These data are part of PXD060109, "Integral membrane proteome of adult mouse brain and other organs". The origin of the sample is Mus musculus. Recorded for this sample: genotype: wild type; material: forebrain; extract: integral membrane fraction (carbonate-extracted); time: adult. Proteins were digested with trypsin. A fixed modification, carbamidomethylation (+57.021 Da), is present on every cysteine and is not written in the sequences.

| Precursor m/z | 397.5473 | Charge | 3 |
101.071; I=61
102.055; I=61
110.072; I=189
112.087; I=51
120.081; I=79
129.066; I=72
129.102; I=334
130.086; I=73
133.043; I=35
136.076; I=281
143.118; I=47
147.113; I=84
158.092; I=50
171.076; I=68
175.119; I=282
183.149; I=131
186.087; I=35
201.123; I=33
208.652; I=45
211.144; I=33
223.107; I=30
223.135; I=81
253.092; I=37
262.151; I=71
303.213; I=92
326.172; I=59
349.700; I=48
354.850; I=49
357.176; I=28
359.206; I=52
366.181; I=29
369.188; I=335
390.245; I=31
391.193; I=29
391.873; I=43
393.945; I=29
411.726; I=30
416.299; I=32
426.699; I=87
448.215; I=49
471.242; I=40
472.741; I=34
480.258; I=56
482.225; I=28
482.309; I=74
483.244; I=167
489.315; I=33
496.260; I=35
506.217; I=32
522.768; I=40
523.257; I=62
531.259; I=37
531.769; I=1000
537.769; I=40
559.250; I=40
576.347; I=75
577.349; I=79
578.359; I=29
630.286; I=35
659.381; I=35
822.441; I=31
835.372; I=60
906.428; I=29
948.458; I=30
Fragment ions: imm. E = 102.055 | imm. R-17 = 112.087 | imm. Y = 136.076 | y1-17 = 158.092 | y1 = 175.119 | internal-PL-28 = 183.149 | internal-PL = 211.144 | y3^2+ = 223.135 | internal-PLD = 326.172 | y8^3+ = 354.850 | y5^2+ = 369.188 | p-17^3+ = 391.873 | y6^2+ = 426.699 | y7^2+ = 483.244 | y8-18^2+ = 522.768 | y8-17^2+ = 523.257 | y8^2+ = 531.769 | y6-17 = 835.372 | y7-17 = 948.458
Best match: KPLDYENRR [almost certain, 99%]
Mods: none
Precursor error: -0.3 ppm
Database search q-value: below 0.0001
Source protein: Cadherin-10 (Cdh10, P70408)
Position in protein: 334-342
Taxon: Mus musculus